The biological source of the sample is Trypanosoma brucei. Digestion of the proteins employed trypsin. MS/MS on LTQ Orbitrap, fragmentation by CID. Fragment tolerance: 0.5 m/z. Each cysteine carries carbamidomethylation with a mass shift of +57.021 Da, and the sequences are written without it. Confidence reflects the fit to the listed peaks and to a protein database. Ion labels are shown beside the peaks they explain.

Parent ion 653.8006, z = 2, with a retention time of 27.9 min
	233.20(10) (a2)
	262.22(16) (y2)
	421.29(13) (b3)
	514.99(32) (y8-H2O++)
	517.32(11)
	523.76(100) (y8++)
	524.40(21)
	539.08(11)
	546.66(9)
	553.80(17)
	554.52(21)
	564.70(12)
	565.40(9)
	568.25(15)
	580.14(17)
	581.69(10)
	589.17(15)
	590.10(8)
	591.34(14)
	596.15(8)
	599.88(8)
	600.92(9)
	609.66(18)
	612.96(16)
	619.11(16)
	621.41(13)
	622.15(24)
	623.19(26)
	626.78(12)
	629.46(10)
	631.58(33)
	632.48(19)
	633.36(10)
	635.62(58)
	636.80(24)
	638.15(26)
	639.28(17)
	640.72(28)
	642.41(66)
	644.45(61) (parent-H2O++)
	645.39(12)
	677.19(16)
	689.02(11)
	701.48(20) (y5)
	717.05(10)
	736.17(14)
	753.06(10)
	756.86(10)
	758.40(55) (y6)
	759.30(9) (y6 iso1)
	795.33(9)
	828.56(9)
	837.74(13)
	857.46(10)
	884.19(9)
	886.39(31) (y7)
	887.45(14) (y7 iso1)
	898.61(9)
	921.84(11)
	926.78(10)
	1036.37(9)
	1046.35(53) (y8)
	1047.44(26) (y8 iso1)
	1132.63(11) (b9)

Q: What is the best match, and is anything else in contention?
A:
  FICQGFYESR - 99%